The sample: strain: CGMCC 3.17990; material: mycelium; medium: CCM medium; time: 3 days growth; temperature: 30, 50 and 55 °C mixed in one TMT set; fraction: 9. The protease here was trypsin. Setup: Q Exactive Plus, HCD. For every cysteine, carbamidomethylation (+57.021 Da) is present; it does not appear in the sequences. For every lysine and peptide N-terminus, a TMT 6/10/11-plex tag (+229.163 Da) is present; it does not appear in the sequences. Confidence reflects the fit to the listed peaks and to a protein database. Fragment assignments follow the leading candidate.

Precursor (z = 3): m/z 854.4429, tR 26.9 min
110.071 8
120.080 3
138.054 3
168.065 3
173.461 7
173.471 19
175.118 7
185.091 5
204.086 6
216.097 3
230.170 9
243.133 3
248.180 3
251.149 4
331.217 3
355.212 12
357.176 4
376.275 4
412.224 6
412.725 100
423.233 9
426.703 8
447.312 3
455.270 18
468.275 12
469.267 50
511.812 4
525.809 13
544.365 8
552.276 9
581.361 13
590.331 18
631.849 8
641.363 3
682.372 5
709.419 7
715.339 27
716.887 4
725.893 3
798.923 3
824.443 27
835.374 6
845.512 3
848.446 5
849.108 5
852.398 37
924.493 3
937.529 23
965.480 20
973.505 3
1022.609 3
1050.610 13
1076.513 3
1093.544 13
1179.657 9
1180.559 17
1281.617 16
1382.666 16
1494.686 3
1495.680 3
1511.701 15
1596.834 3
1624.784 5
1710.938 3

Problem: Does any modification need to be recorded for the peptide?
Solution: None.

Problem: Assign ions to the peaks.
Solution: 175.118 y1, 423.233 y3, 552.276 y4, 715.339 y5, 852.398 y6, 426.703 y6^2+, 965.480 y7, 1093.544 y8, 1281.617 y10, 1382.666 y11, 1511.701 y12, 1624.784 y13, 331.217 b1, 468.275 b2, 581.361 b3, 709.419 b4, 355.212 b4^2+, 824.443 b5, 412.725 b5^2+, 937.529 b6, 469.267 b6^2+, 1050.610 b7, 525.809 b7^2+, 1179.657 b8, 590.331 b8^2+, 1596.834 b12, 798.923 b12^2+, 835.374 y6-NH3, 1076.513 y8-NH3, 1494.686 y12-NH3, 631.849 b9-H2O^2+, 682.372 b10-H2O^2+, 725.893 b11-H2O^2+, 848.446 prec-H2O^3+, 216.097 int SQ, 243.133 int IE, 251.149 int HL, 357.176 int LQD, 110.071 immonium H, 120.080 immonium F, 230.170 intact tag, 1495.680 y12-NH3 isotope

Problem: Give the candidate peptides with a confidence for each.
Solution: THLQDLIETTSQIHYETFR (prob. 0.99)

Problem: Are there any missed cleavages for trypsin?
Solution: Zero.